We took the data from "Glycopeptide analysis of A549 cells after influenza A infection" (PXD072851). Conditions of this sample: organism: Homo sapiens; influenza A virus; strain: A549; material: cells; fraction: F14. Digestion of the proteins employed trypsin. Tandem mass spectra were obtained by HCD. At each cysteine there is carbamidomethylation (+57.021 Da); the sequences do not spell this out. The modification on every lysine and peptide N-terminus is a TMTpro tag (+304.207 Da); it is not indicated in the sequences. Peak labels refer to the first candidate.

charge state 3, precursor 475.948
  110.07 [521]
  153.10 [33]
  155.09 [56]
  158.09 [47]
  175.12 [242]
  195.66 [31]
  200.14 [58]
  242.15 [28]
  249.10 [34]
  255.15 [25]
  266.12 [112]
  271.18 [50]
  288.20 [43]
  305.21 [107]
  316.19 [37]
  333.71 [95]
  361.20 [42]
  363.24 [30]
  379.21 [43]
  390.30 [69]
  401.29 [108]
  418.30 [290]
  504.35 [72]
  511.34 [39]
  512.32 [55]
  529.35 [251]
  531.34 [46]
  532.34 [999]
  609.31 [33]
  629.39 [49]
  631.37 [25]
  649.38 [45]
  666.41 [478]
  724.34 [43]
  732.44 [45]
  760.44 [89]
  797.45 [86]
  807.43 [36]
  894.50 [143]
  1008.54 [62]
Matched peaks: imm(H) = 110.07; y1-NH3 = 158.09; y1 = 175.12; int. QL = 242.15; int. HQ = 266.12; y2-NH3 = 271.18; y2 = 288.20; whole tag = 305.21; y5^2+ = 333.71; int. HQL = 379.21; a1 = 390.30; y3 = 401.29; b1 = 418.30; a2 = 504.35; y4-H2O = 511.34; y4-NH3 = 512.32; y4 = 529.35; b2 = 532.34; b3 = 629.39; y5-NH3 = 649.38; y5 = 666.41; a4 = 732.44; b4 = 760.44; y6 = 797.45; y7 = 894.50; y8 = 1008.54
Sequences that fit:
* LNPMHQLLR | 99%
Formula: C57[13C]7H109N17[15N]2O15S | Theoretical neutral mass: 1424.8247 Da | Precursor neutral mass: 1424.822 Da